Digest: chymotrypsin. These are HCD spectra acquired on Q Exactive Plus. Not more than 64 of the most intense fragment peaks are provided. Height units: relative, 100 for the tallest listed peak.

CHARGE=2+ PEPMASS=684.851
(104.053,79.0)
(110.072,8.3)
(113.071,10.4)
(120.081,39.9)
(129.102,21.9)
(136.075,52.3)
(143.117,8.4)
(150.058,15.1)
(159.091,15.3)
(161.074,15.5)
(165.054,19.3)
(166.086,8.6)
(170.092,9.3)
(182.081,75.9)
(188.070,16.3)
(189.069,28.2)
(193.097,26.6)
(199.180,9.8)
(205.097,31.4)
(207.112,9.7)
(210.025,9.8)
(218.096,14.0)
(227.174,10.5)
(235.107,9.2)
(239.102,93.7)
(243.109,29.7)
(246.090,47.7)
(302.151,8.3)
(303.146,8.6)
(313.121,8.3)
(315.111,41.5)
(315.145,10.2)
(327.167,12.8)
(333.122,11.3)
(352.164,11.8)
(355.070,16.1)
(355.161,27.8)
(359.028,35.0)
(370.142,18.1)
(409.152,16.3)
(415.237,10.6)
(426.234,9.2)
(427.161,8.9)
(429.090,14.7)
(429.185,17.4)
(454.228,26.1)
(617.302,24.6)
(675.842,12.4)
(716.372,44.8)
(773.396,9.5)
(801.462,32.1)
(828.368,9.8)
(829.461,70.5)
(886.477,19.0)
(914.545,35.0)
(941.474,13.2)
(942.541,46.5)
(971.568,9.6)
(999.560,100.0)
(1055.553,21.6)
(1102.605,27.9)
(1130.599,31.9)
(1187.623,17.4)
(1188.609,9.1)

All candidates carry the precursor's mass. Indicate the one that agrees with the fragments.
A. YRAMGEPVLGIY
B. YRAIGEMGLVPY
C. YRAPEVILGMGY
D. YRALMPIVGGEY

C fits best. Ion matches (b and y): 2 for A, 2 for B, 11 for C and 2 for D.

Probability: 0.99
Interpreted peaks: 104.05 (immonium M), 136.08 (immonium Y), 161.07 (int(GM-CO)), 182.08 (y1), 189.07 (int(GM)), 199.18 (int(IL-CO)), 227.17 (int(IL)), 239.10 (y2), 246.09 (int(GMG)), 302.15 (int(LGM)), 303.15 (b2-NH3), 370.14 (y3), 409.15 (y4-H2O), 415.24 (int(ILGM)), 427.16 (y4), 617.30 (b5), 675.84 (precursor-H2O^2), 716.37 (b6), 801.46 (a7), 829.46 (b7), 914.55 (a8), 942.54 (b8), 971.57 (a9), 999.56 (b9), 1102.61 (a10), 1130.60 (b10), 1187.62 (b11), 1188.61 (y11-NH3)